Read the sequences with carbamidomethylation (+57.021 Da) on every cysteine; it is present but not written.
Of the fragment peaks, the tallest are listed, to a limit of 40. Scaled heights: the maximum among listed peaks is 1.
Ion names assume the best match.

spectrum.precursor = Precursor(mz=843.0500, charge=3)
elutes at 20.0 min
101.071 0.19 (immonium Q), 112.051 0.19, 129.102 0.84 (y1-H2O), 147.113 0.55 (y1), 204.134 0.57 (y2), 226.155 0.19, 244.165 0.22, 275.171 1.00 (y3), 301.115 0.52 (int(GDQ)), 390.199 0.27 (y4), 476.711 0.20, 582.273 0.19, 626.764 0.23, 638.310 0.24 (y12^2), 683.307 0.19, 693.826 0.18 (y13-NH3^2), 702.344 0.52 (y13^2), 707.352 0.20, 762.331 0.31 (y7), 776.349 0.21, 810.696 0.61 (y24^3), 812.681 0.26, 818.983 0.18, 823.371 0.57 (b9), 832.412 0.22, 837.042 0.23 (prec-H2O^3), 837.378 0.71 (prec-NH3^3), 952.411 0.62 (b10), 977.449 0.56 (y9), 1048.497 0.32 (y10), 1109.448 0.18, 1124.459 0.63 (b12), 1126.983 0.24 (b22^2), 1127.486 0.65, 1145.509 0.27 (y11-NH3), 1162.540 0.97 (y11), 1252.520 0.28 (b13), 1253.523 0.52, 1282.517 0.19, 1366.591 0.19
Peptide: PPSGNQNGAEGDQINASKNEEDAGK
Estimated probability: 0.99
PTMs: none
Molecular formula: C100H159N33O44
Monoisotopic mass: 2526.1219 Da
Precursor mass error: +2.5 ppm
Backbone bonds with an ion: 13 of 24
Protein match: Heterogeneous nuclear ribonucleoprotein A/B (HNRNPAB, Q99729)
Neutral mass: 2526.128 Da
Order taken from the database: P2-A9, G11-D12, S17-K18, N19-E21

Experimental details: Species of origin: Homo sapiens. Conditions of this sample: strain: K562; material: nuclear fraction; extract: total protein; method: nanoLC-MS/MS Q Exactive Plus, data-dependent. Fragmentation mode: HCD.